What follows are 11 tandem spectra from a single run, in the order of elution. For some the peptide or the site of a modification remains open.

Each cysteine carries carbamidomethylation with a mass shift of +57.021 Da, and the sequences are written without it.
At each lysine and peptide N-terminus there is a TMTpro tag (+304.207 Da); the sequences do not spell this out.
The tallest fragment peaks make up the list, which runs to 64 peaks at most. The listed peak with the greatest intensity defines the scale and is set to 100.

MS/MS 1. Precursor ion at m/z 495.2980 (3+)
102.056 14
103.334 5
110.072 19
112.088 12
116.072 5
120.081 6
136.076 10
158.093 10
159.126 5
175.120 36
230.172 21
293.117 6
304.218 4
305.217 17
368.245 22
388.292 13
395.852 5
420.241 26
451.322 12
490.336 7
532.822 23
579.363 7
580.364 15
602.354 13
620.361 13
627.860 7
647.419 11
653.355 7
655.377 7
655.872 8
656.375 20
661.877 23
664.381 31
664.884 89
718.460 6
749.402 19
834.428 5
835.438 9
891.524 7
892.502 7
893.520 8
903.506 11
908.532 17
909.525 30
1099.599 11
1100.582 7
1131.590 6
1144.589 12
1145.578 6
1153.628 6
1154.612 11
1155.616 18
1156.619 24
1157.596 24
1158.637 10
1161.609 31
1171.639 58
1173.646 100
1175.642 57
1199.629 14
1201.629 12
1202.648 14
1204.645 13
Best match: DLSEAGKR
ID confidence: 75%
Ion assignments:
mz,ion
175.120,y1
304.218,y2(2+)
368.245,y4(2+)
532.822,y7(2+)
420.241,b1
620.361,b3
749.402,b4
655.377,b7(2+)
158.093,y1-17
647.419,y3-17
718.460,y4-17
602.354,b3-18
102.056,imm(E)
112.088,imm(R-17)
305.217,intact tag

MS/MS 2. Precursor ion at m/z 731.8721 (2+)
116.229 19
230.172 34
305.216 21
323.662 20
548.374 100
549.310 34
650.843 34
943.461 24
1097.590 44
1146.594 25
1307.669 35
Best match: no peptide assigned

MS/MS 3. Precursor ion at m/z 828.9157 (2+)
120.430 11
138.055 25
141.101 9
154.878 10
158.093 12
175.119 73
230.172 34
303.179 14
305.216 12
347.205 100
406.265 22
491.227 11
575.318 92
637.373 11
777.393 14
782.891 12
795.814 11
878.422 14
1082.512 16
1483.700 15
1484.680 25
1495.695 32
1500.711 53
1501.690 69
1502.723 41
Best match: TMQNTSDLDTAR
ID confidence: 85%
Ion assignments:
mz,ion
175.119,y1
347.205,y3
575.318,y5
878.422,y8
406.265,b1
1082.512,b7
158.093,y1-17
637.373,a3
305.216,intact tag

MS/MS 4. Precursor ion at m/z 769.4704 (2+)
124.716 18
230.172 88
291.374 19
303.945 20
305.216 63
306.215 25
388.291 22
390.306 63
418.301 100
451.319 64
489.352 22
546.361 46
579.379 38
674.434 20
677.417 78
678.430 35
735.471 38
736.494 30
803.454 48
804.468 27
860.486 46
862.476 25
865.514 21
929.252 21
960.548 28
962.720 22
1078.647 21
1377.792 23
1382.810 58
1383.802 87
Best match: LQQEGVQK
ID confidence: 90%
Ion assignments:
mz,ion
451.319,y1
579.379,y2
735.471,y4
418.301,b1
546.361,b2
803.454,b4
860.486,b5
390.306,a1
305.216,intact tag

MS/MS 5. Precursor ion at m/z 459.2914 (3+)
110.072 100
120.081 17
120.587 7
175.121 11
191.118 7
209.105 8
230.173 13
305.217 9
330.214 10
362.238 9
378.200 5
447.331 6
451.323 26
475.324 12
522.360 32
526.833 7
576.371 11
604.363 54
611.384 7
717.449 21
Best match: GLELHAK
ID confidence: 90%
Ion assignments:
mz,ion
451.323,y1
522.360,y2
330.214,y3(2+)
362.238,b1
475.324,b2
604.363,b3
717.449,b4
447.331,a2
576.371,a3
209.105,internal HA
110.072,imm(H)
305.217,intact tag

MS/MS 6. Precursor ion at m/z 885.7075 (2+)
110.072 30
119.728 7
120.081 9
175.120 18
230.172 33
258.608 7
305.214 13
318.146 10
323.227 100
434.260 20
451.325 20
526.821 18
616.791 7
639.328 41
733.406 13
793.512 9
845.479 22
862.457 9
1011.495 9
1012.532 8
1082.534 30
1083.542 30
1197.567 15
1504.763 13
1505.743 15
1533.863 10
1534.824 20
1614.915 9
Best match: unidentified

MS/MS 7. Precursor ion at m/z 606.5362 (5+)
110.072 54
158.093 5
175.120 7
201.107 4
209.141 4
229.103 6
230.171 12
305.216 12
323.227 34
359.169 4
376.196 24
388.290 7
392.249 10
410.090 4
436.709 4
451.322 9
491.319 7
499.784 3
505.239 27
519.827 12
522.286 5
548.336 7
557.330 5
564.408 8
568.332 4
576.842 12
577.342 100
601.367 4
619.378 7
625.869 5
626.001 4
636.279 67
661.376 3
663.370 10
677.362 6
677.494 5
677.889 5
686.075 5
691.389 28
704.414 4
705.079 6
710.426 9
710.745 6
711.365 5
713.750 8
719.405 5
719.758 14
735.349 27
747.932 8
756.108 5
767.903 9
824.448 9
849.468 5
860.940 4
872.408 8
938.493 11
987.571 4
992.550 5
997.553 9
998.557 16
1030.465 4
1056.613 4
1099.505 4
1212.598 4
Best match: DYTIEIVAVDSGNPPLSSTNSLK
ID confidence: 25%
Ion assignments:
mz,ion
451.322,y1
564.408,y2
577.342,y8(2+)
625.869,y9(2+)
568.332,y8-18(2+)
392.249,a1
305.216,intact tag

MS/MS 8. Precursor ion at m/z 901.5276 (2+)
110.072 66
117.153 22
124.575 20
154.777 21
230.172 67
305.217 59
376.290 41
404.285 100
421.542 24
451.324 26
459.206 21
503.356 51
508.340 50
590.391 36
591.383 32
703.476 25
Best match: VVSIFGNTGDGK
ID confidence: 80%
Ion assignments:
mz,ion
451.324,y1
508.340,y2
404.285,b1
503.356,b2
590.391,b3
703.476,b4
376.290,a1
305.217,intact tag

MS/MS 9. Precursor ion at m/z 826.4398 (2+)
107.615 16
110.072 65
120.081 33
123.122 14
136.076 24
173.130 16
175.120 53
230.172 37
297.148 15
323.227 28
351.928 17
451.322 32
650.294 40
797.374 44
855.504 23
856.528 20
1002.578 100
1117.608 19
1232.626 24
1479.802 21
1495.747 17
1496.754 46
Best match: DDDFPSLQAIAR
ID confidence: 90%
Ion assignments:
mz,ion
175.120,y1
855.504,y8
1002.578,y9
1117.608,y10
1232.626,y11
650.294,b3
797.374,b4
120.081,imm(F)

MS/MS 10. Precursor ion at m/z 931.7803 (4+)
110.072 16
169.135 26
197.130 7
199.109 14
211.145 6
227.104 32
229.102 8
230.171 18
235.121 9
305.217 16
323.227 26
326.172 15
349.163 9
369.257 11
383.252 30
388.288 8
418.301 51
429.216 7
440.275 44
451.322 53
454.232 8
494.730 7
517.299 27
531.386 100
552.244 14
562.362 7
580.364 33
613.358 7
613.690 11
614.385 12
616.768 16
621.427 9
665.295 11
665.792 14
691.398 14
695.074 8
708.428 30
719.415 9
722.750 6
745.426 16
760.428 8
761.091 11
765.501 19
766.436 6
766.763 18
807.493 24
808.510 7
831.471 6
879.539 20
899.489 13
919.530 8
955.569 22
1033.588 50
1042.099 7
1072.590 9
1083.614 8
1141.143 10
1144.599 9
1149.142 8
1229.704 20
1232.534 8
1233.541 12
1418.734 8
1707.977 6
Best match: no reliable match

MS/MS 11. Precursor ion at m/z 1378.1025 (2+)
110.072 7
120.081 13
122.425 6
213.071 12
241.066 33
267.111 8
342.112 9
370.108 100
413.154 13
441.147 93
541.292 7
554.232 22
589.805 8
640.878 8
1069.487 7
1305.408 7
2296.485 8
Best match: no confident match

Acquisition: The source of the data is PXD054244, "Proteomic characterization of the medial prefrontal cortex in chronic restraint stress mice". The analysed material came from Mus musculus. Experimental condition: material: medial prefrontal cortex. Digestion: trypsin. Mass spectrometer used: Orbitrap Fusion Lumos.